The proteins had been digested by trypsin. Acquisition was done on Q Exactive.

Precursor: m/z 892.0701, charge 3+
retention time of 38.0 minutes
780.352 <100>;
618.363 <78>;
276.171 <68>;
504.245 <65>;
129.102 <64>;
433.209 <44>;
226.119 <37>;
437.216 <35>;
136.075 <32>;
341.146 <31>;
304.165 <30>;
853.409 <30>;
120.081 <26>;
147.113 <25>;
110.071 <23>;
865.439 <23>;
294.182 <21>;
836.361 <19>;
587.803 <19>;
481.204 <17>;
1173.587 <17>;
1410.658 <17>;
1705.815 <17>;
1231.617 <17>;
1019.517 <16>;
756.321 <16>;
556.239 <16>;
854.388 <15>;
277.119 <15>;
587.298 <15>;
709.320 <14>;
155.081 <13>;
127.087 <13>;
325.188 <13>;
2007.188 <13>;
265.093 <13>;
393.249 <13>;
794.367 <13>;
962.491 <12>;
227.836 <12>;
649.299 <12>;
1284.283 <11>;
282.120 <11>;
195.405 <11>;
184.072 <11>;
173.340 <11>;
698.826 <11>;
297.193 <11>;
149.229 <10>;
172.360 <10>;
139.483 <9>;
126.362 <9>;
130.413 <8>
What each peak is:
m/z 147.113: y1
m/z 294.182: y2
m/z 393.249: y3
m/z 618.363: y5
m/z 962.491: y9
m/z 1019.517: y10
m/z 1173.587: y12
m/z 587.298: y12^2
m/z 304.165: b2
m/z 433.209: b3
m/z 504.245: b4
m/z 836.361: b7
m/z 129.102: a1
m/z 276.171: a2
m/z 127.087: int(GP-CO)
m/z 155.081: int(GP)
m/z 226.119: int(PQ)
m/z 277.119: int(FE)
m/z 325.188: int(PQV)
m/z 120.081: immonium F
m/z 136.075: immonium Y
m/z 587.803: y12^2 isotope
Putative peptide: [+57.0215]-VFEAMNSYDLGC[+57.0215]GPGGGDTAPQVFK (prob. 40%); else something unlisted (prob. 60%)
Precursor neutral mass: 2673.188 Da